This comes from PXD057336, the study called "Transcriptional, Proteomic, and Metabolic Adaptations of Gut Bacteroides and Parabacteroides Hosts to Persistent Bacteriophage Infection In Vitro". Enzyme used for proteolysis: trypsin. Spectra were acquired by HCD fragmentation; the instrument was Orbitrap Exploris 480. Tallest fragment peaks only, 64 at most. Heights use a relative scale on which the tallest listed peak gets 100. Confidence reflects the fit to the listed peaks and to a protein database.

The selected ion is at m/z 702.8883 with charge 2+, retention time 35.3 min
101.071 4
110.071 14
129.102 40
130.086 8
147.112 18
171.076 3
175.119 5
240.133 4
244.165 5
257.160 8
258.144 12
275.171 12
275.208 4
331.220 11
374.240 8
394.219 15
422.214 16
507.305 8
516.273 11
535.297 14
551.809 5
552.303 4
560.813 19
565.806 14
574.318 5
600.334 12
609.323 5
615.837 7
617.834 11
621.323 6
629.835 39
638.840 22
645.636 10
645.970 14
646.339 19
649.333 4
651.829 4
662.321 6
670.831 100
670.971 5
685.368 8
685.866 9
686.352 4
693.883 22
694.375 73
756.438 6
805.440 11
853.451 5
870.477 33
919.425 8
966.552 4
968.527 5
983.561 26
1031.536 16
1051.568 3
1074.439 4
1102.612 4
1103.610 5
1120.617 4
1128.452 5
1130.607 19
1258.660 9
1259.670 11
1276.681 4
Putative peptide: LGNHINRPEVQK
Probability: 0.99
Runners-up: n/a
Molecular formula: C60H101N21O18 | Calculated monoisotopic mass: 1403.7633 Da | Precursor error: -0.9 ppm | Bond coverage: 10 of 11 | Precursor neutral mass: 1403.762 Da | Order not fixed by the main ion series: P8-E9
Marked peaks:
- 694.375: precursor-NH3^2
- 129.102: y1-H2O
- 629.835: b11^2
- 870.477: y7
- 983.561: y8
- 693.883: precursor-H2O^2
- 1130.607: b10
- 646.339: y11^2
- 560.813: y9^2
- 147.112: y1
- 1031.536: b9
- 422.214: b4
- 394.219: b7-H2O^2
- 565.806: b10^2
- 535.297: b5
- 110.071: Imm-H
- 600.334: y5
- 258.144: y2-NH3
- 275.171: y2
- 617.834: y10^2
- 805.440: b7
- 1259.670: b11+i
- 516.273: b9^2
- 1258.660: b11
- 257.160: a3
- 507.305: a5
- 130.086: y1-NH3
- 374.240: y3
- 756.438: y6
- 621.323: b11-NH3^2
- 853.451: y7-NH3
- 609.323: y10-NH3^2
- 1103.610: y9-H2O+i
- 551.809: y9-H2O^2
- 1120.617: y9
- 552.303: y9-NH3^2
- 649.333: b6
- 1102.612: y9-H2O
- 101.071: Imm-Q